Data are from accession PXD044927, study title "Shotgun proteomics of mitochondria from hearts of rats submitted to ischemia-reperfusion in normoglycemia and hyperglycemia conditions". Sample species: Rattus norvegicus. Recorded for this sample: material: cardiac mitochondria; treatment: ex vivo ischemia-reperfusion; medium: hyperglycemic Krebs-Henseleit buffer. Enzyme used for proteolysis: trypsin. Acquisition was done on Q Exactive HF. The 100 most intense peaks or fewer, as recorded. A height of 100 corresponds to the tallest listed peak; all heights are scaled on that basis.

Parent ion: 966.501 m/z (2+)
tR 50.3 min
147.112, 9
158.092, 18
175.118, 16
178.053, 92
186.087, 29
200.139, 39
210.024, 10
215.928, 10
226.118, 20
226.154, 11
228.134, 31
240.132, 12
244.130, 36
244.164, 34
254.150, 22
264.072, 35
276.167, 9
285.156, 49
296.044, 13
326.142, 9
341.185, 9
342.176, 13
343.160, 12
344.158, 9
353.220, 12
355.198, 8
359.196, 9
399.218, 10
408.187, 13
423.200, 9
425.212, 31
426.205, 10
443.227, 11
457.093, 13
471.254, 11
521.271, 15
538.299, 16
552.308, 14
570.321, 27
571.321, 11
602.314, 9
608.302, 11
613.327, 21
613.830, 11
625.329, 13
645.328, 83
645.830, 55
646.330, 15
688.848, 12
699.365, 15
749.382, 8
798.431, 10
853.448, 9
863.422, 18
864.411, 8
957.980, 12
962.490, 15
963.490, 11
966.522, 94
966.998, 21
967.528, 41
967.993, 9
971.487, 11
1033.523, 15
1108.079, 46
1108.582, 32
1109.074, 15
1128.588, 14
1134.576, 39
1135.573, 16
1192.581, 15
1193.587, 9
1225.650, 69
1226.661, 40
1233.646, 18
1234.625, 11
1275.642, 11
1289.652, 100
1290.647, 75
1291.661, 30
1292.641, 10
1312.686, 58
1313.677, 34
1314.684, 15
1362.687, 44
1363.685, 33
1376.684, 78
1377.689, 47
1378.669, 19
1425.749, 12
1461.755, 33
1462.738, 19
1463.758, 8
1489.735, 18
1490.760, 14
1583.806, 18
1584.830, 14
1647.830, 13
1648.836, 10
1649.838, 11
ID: NIDKVEVTAVNFTQEPK (confidence 90%)
Modifications: none; Calculated mass: 1931.0000 Da; Cleavages seen: 13 of 16; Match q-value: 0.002; Precursor neutral mass: 1930.987 Da; Residues the ladder does not order: N1-I2, T13-E15
Ions assigned:
1312.69  b12-18
285.16  AVN internal
1362.69  y12
1134.58  y10
200.14  a2
244.16  y2
1363.69  y12 13C
1461.76  y13
228.13  b2
570.32  b5
1233.65  y11
863.42  y7
1135.57  y10 13C
962.49  y8
1033.52  y9
699.37  b6
552.31  b5-18
343.16  b3
963.49  y8 13C
471.25  b4
226.15  y2-18
571.32  b5 13C
798.43  b7
602.31  y5
147.11  y1
749.38  y6
355.20  y3-18